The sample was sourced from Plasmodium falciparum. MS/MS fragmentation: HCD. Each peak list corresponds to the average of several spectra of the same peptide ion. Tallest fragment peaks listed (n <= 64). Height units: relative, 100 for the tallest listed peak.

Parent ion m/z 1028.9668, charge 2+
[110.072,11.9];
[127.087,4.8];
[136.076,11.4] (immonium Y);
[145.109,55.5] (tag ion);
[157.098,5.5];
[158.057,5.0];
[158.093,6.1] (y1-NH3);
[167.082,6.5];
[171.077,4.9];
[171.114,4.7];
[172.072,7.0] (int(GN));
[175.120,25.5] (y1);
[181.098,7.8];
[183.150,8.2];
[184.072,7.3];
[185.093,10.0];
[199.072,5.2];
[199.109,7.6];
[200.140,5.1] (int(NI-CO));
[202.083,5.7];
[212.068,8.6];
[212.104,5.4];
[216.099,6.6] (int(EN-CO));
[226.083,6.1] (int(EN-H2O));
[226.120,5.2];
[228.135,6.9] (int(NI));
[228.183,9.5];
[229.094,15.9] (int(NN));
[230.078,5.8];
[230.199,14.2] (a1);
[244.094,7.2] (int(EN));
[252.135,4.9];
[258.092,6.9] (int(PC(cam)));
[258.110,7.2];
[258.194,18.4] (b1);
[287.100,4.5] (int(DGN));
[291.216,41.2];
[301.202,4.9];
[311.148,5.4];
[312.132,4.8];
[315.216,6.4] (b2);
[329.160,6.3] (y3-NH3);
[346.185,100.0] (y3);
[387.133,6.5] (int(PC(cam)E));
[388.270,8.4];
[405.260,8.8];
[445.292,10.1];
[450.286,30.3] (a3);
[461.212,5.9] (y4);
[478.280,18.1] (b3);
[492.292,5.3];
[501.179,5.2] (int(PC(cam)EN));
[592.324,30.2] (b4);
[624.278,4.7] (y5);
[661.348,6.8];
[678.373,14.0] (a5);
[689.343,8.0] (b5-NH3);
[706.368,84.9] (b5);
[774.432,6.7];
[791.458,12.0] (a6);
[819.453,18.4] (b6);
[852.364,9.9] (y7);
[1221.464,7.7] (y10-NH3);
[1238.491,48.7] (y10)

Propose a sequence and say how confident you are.
* (itraq4)-IGYNNIPC(cam)ENNYDGNR | very strong, 99%

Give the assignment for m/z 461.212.
m/z 461.212 = y4; the last 4 residues (DGNR), charge 1+.